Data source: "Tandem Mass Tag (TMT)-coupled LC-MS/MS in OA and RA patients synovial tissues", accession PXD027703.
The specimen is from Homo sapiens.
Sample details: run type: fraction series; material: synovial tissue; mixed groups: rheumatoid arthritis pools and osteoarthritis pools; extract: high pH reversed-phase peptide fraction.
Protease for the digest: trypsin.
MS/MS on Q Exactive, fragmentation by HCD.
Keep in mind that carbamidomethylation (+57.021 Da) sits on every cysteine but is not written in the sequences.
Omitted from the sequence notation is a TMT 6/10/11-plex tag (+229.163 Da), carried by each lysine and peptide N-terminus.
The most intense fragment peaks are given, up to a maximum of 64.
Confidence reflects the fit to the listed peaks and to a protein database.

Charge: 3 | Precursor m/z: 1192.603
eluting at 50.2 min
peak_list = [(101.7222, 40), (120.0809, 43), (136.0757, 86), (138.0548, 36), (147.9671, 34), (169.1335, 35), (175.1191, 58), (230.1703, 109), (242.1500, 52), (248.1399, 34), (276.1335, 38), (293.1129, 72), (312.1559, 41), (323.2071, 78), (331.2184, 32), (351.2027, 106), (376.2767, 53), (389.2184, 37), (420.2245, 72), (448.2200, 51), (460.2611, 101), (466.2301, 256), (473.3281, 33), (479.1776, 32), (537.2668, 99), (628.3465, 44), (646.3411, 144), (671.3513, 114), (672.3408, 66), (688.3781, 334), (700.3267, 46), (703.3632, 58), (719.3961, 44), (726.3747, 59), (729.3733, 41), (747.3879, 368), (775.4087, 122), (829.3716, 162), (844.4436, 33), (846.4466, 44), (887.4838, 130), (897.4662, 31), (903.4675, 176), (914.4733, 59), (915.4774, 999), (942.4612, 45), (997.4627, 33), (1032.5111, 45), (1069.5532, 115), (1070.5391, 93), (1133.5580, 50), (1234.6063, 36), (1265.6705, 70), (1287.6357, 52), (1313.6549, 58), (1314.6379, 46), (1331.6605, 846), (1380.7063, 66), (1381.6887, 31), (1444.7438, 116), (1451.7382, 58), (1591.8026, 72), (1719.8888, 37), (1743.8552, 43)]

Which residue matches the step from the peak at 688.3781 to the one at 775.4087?
Peak-to-peak difference 87.0306; matches serine (S), residue mass 87.0320.

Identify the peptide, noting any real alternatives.
TEWTPAPGPVDAYEIQFIPTTEGASPPFTAR, 99%

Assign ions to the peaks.
120.0809 Imm-F | 136.0757 Imm-Y | 175.1191 y1 | 230.1703 tag ion | 242.1500 int IQ | 248.1399 int QF-CO | 276.1335 int QF | 293.1129 int YE | 312.1559 int PVD | 331.2184 b1 | 351.2027 int PGPV | 389.2184 int IQF | 420.2245 int PAPGP | 460.2611 b2 | 466.2301 int PGPVD | 479.1776 int DAYE | 537.2668 int PGPVDA | 646.3411 b3 | 671.3513 y6-NH3 | 688.3781 y6 | 719.3961 a4 | 729.3733 b4-H2O | 747.3879 b4 | 775.4087 y7 | 844.4436 b5 | 846.4466 y8 | 887.4838 a6 | 897.4662 b6-H2O | 903.4675 y9 | 915.4774 b6 | 1032.5111 y10 | 1069.5532 b8 | 1133.5580 y11 | 1234.6063 y12 | 1265.6705 b10 | 1313.6549 y13-H2O | 1314.6379 y13-NH3 | 1331.6605 y13 | 1380.7063 b11 | 1444.7438 y14 | 1451.7382 b12 | 1591.8026 y15 | 1743.8552 b14

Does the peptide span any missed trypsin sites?
Zero missed sites.

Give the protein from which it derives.
Tenascin-X (TNXB, P22105), residues 767 to 797.